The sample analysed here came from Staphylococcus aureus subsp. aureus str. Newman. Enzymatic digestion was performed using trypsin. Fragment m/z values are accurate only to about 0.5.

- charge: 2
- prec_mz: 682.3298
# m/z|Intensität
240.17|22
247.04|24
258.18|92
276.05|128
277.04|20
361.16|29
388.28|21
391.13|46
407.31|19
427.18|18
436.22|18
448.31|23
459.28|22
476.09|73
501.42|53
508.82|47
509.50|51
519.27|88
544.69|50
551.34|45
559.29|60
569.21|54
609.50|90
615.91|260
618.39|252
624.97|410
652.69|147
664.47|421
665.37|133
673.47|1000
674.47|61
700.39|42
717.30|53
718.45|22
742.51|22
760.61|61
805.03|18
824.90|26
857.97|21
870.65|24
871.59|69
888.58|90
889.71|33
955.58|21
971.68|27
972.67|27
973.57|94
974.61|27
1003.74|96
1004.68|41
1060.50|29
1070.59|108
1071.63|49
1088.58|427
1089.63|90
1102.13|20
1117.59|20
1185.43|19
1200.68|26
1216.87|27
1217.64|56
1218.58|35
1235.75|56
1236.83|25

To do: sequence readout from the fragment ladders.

Precursor: m/z 682.3298; charge: 2+; neutral mass: 1362.645 Da.

Beginning at water plus a proton (19.018), read the y ions from the C-terminus:
y2 276.05: +257.03 = perhaps A + W, or C(+57.02) + P, or E + K/Q, or R + T (order unknown)
y3 391.13: +115.08 = D
y4 519.27: +128.14 = K/Q
y6 760.61: +241.34 = perhaps K/Q + L/I (order unknown)
y7 888.58: +127.97 = K/Q
y8 1003.74: +115.16 = D
y9 1117.59: +113.85 = N
Final y -> MH+: 246.06 = perhaps D + M, or F + V, or M(+15.99) + V (order unknown)

b-ion ladder, read starting at the N-terminus, from a single proton (1.007):
b2 247.04: +246.03 = perhaps D + M, or F + V, or M(+15.99) + V (order unknown)
b3 361.16: +114.12 = N
b4 476.09: +114.93 = D
b6 717.30: +241.21 = perhaps K/Q + L/I (order unknown)
b8 973.57: +256.27 = maybe K/Q + K/Q
b9 1088.58: +115.01 = D
b10 1217.64: +129.06 = E
Taking water and the last b ion from MH+ leaves 128.00 = K/Q

Given the precursor mass, the b ion at 717.30 and the y ion at 760.61 break bonds that are 113.25 apart: L/I
Given the precursor mass, the b ion at 717.30 and the y ion at 519.27 break bonds that are 128.09 apart: K/Q

What the steps support is (246.03 Da)ND(K/Q)L(K/Q)(K/Q)DE(K/Q); they leave the rest open. L = Leu or Ile.

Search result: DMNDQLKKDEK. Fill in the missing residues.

- DM: calculated 246.067, observed 246.03
The whole peptide comes to 1362.645 Da, against 1362.645 measured.

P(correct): 99%
Fragment matches:
- b2, 247.04
- y2-H2O, 258.18
- y2, 276.05
- b3, 361.16
- y3, 391.13
- a4, 448.31
- b4-NH3, 459.28
- b4, 476.09
- y4-H2O, 501.42
- y4, 519.27
- b10²⁺, 609.50
- y10-H2O²⁺, 615.91
- y10²⁺, 624.97
- p-H2O²⁺, 673.47
- b6-NH3, 700.39
- b6, 717.30
- b6+i, 718.45
- y6-H2O, 742.51
- y6, 760.61
- y7-H2O, 870.65
- y7-NH3, 871.59
- y7, 888.58
- y7+i, 889.71
- b8-H2O, 955.58
- b8, 973.57
- b8+i, 974.61
- y8, 1003.74
- y8+i, 1004.68
- b9-H2O, 1070.59
- b9, 1088.58
- b9+i, 1089.63
- y9, 1117.59
- b10-NH3, 1200.68
- b10, 1217.64
- b10+i, 1218.58